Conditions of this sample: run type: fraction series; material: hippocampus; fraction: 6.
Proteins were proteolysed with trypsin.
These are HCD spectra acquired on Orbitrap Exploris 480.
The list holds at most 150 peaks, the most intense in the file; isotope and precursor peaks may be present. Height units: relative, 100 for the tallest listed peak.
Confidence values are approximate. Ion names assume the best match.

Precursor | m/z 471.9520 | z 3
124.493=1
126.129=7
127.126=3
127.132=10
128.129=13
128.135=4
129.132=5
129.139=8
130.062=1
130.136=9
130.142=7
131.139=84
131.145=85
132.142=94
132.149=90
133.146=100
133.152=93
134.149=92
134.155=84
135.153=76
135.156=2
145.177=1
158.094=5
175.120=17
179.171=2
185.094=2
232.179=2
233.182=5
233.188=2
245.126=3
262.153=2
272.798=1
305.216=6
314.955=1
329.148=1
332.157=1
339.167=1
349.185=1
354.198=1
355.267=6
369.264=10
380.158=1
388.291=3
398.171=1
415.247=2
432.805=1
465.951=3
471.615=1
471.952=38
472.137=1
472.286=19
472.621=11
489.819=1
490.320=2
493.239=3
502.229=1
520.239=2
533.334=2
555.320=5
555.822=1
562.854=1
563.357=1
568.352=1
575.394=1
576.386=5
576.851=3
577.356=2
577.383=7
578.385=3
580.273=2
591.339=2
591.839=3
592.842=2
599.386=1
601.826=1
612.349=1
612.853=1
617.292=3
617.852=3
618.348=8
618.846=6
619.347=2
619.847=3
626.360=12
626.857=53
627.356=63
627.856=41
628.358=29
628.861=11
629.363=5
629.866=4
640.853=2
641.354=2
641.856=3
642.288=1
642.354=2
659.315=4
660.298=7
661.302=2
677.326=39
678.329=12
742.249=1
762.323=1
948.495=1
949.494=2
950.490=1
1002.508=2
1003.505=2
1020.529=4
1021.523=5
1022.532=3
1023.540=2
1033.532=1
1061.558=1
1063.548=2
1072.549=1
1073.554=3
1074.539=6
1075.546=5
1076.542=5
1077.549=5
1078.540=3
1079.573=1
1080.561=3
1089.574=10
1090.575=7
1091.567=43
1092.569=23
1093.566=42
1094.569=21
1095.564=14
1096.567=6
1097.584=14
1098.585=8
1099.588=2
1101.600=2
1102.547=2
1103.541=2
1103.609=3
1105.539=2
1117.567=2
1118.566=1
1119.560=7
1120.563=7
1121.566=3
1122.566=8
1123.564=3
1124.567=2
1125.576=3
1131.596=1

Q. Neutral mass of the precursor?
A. 1412.834 Da. Working: subtract the proton mass 1.00728 from the m/z, then multiply by 3.

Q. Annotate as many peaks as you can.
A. 126.129 -> reporter ion, 127.126 -> reporter ion, 127.132 -> reporter ion, 128.129 -> reporter ion, 128.135 -> reporter ion, 129.132 -> reporter ion, 129.139 -> reporter ion, 130.136 -> reporter ion, 130.142 -> reporter ion, 131.139 -> reporter ion, 131.145 -> reporter ion, 132.142 -> reporter ion, 132.149 -> reporter ion, 133.146 -> reporter ion, 133.152 -> reporter ion, 134.149 -> reporter ion, 134.155 -> reporter ion, 135.153 -> reporter ion, 135.156 -> reporter ion, 158.094 -> y1-NH3, 175.120 -> y1, 245.126 -> y2-NH3, 262.153 -> y2, 305.216 -> tag ion, 332.157 -> y3-NH3, 339.167 -> y7++, 349.185 -> y3, 369.264 -> b1++, 465.951 -> precursor-H2O+++, 471.952 -> precursor+++, 472.286 -> precursor+++ isotope, 472.621 -> precursor+++ 2nd isotope, 489.819 -> b4++, 493.239 -> y5, 533.334 -> b5++, 576.851 -> b6++, 577.356 -> b6++ isotope, 580.273 -> y6, 659.315 -> y7-H2O, 660.298 -> y7-NH3, 661.302 -> y7-NH3 isotope, 677.326 -> y7, 678.329 -> y7 isotope

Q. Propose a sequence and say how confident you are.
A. [+304.2071]-K[+304.2071]PSGSSSR
ID confidence: high, 99%

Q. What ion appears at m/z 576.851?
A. m/z 576.851 represents b6++, namely the first 6 residues (KPSGSS), charge 2+.

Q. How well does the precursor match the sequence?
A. Taking 471.9484 as the calculated m/z, the error equals +7.7 ppm.

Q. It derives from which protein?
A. Heterochromatin protein 1-binding protein 3 (Hp1bp3, Q3TEA8), residues 519 to 526.